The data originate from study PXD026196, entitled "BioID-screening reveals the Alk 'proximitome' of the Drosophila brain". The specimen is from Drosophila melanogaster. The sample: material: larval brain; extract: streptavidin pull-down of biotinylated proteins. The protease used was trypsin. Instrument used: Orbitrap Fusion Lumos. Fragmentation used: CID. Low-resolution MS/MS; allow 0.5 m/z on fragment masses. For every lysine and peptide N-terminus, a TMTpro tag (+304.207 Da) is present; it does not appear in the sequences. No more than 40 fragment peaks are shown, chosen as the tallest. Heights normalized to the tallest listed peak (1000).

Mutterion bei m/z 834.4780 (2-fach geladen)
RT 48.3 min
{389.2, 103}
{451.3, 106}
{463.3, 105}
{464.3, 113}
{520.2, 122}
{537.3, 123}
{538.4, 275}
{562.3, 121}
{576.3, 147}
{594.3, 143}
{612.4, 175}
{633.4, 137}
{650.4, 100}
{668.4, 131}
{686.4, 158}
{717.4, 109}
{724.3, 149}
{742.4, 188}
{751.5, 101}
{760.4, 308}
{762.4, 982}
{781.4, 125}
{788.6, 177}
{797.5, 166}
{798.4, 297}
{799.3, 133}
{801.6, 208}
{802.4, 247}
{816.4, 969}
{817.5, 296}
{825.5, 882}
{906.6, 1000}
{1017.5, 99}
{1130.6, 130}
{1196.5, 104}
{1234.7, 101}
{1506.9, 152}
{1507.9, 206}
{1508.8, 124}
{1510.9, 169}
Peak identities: 451.3 -> y1, 538.4 -> y2, 906.6 -> y6, 1234.7 -> y9, 562.3 -> b2, 633.4 -> b3, 762.4 -> b4, 1017.5 -> b7, 1130.6 -> b8, 825.5 -> parent-H2O^2
Putative peptide: EQAEPGTISK
Confidence in the match: firm, 99%
Mods: only the fixed ones; Chemical formula: C60[13C]14H124N14[15N]4O24; Calculated mass: 1666.9387 Da; Error: +1.6 ppm; Matched intensity: 40%; Cleavages seen: 7 of 9; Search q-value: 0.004; Observed mass: 1666.941 Da; Order not fixed by the main ion series: P5-T7